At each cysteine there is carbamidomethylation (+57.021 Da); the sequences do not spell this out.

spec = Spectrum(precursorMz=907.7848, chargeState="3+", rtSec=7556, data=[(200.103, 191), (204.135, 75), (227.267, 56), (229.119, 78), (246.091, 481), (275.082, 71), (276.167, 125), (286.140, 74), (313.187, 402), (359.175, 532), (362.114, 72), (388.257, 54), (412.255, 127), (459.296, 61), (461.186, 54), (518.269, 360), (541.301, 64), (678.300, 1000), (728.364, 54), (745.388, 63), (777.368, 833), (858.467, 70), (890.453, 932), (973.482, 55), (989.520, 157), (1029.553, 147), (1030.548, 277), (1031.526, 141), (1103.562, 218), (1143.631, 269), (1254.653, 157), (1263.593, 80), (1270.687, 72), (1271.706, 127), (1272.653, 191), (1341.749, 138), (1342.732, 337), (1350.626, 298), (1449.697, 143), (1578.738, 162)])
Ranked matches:
1) QAIVEGFLDGIEVSCNVLVCGGQTR (almost certain, 99%)
Formula: C115H189N33O39S2 | Monoisotopic mass: 2720.3262 Da | Mass error: +2.3 ppm | Share of listed intensity explained: 66% | Bond coverage: 17 of 24 | From protein: ATP-dependent carboxylate-amine ligase domain protein, ATP-grasp (Pden_3552, A1B7X8) | Organism: Paracoccus denitrificans
Assignments: 200.103 b2+ | 229.119 VE internal | 275.082 CN internal | 276.167 y2+ | 286.140 VEG internal | 313.187 b3+ | 362.114 SCN internal | 412.255 b4+ | 518.269 y5+ | 541.301 b5+ | 678.300 y6+ | 728.364 b7-NH3+ | 745.388 b7+ | 777.368 y7+ | 858.467 b8+ | 890.453 y8+ | 989.520 y9+ | 1103.562 y10+ | 1263.593 y11+ | 1272.653 b12+ | 1350.626 y12+ | 1449.697 y13+ | 1578.738 y14+

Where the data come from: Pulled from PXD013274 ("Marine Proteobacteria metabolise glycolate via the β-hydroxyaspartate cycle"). Species sampled: Paracoccus denitrificans PD1222. Conditions of this sample: strain: PD1222; material: cells; time: mid-exponential phase; extract: SDS lysate, tryptic peptides (SP3). Peptides were produced with trypsin as the protease. The mass spectrometer used for acquisition was Q Exactive.